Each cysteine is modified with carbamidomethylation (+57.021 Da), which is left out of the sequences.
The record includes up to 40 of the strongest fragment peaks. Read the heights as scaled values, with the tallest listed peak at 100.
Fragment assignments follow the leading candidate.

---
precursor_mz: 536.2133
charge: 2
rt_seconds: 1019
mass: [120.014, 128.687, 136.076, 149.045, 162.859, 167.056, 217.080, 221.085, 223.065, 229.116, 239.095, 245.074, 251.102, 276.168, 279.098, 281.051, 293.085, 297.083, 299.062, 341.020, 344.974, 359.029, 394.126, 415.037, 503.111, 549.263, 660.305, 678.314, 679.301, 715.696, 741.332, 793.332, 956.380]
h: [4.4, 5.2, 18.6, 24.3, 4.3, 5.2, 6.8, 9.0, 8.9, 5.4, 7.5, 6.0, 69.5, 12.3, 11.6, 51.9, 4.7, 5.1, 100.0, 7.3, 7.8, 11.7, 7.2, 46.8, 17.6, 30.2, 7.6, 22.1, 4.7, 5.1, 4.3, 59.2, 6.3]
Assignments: none made
Putative peptide: no peptide assigned

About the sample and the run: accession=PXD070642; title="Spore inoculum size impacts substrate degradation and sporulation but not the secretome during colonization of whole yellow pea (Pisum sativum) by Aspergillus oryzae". The study covers Lathyrus oleraceus and Aspergillus oryzae RIB40. Conditions of this sample: material: aqueous extract of colonized pea; time: 7 days; medium: whole yellow pea (solid-state fermentation). Digested with trypsin. Which instrument? Orbitrap Exploris 480.